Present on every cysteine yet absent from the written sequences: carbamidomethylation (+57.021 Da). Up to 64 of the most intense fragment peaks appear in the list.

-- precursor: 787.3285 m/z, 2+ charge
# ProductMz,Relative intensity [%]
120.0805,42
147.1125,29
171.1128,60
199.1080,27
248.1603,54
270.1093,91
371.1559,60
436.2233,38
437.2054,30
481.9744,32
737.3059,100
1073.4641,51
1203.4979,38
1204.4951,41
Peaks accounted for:
147.1125 → y1
248.1603 → y2
436.2233 → y4
1203.4979 → y10
199.1080 → b2
371.1559 → b4
171.1128 → a2
270.1093 → internal PGD
120.0805 → imm. F
1204.4951 → y10+i
Assignment: TPGDMGFDWMGMTK - strong, 90%
Modified residues: none
Calculated monoisotopic mass: 1572.6411 Da
Cleavages seen: 5 of 13
Source protein: Fucoxanthin chlorophyll a/c light-harvesting protein (Lhcr10, B8C2Y4)
Residues: 160-173
Order not shown by the fragments: T1-P2, G3-D4, M5-M10, G11-M12

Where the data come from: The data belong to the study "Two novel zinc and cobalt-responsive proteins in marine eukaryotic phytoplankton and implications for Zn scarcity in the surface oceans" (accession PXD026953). Conditions of this sample: organism: Thalassiosira pseudonana; strain: CCMP1335; material: whole cells; treatment: zinc added (no cobalt); time: log phase; medium: EDTA-buffered trace metal seawater medium. Proteins were proteolysed with trypsin. The peptides were measured on Q Exactive.